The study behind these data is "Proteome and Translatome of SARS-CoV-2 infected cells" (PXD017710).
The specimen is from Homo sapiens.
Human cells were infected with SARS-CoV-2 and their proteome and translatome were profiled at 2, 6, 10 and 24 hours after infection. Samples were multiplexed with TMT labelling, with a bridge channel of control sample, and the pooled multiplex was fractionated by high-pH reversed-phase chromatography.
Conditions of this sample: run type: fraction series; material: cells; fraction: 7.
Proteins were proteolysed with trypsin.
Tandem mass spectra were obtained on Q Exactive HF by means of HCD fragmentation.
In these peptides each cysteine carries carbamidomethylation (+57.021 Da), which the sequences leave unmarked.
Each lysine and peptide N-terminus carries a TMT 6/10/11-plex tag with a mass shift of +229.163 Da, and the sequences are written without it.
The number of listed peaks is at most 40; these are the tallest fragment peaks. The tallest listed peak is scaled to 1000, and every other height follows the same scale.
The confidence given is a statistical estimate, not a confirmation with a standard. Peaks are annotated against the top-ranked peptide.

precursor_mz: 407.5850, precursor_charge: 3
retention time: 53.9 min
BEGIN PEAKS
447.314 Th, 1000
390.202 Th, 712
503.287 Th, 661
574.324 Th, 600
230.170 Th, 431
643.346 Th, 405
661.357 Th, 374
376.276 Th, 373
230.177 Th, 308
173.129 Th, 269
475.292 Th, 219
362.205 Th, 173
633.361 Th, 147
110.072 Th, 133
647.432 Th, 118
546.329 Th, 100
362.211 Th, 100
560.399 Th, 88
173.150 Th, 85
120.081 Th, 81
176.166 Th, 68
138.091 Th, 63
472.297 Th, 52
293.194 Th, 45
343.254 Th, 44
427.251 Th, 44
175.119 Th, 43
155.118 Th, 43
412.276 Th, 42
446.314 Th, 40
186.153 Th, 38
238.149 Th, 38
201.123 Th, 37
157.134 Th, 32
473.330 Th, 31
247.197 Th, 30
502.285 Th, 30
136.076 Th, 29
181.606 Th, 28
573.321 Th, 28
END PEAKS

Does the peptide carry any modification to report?
No modifications to list.

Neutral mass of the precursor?
Neutral mass = 3 × (m/z − 1.00728) = 1219.733 Da.

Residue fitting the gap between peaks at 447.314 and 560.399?
A difference of 113.085 is observed; it matches leucine or isoleucine (L/I), residue mass 113.084.

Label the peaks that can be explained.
[(376.276, "y1 +K"), (447.314, "y2 +A"), (560.399, "y3 +I"), (647.432, "y4 +S"), (390.202, "b1 +C"), (503.287, "b2 +L"), (574.324, "b3 +A"), (661.357, "b4 +S"), (643.346, "b4-18"), (362.205, "a1"), (475.292, "a2"), (546.329, "a3"), (633.361, "a4"), (173.129, "int(SI-28)"), (201.123, "int(SI)"), (230.170, "tag ion")]

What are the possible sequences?
CLASIAK, 0.99

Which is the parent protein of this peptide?
Serotransferrin (TF, Q29443, Bos taurus), residues 663 to 669.